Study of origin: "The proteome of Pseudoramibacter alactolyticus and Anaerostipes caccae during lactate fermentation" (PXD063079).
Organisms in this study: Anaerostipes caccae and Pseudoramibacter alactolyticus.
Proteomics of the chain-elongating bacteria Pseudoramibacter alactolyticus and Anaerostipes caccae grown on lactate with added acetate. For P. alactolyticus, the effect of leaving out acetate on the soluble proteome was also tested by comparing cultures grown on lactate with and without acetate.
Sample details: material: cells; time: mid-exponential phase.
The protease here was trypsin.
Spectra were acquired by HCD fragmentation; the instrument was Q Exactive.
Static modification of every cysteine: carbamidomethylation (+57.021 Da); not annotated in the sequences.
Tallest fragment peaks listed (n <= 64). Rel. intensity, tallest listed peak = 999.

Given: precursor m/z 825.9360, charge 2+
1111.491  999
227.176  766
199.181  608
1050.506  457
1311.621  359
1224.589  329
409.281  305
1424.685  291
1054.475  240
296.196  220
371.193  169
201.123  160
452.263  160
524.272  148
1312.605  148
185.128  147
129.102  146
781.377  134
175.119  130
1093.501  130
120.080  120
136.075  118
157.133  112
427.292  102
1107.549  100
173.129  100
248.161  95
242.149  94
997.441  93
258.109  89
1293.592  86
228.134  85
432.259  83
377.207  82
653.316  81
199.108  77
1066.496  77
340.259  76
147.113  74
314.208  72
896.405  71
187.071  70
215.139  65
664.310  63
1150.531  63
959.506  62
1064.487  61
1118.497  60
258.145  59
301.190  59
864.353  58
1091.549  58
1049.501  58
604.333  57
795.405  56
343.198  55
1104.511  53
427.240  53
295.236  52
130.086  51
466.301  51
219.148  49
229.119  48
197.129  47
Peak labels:
147.113: y1 +K
248.161: y2 +T
377.207: y3 +E
524.272: y4 +F
653.316: y5 +E
781.377: y6 +Q
896.405: y7 +D
997.441: y8 +T
1054.475: y9 +G
1111.491: y10 +G
1224.589: y11 +I
1311.621: y12 +S
1424.685: y13 +L
227.176: b2 +II
340.259: b3 +L
427.292: b4 +S
129.102: y1-H2O
130.086: y1-NH3
1093.501: y10-H2O
1293.592: y12-H2O
409.281: b4-H2O
199.181: a2
173.129: internal-LS-CO
201.123: internal-LS
228.134: internal-IGG
258.109: internal-QE
258.145: internal-SIG
296.196: internal-ILS-H2O
314.208: internal-ILS
120.080: imm(F)
Rank 1: IILSIGGTDQEFETK
Confidence in the match: confident
Could also be: -
Modifications: none
Molecular formula: C73H119N17O26
Mass error: +3.8 ppm
Protein: Ribosome maturation factor RimP (rimP, B0MD28)
Neutral mass: 1649.857 Da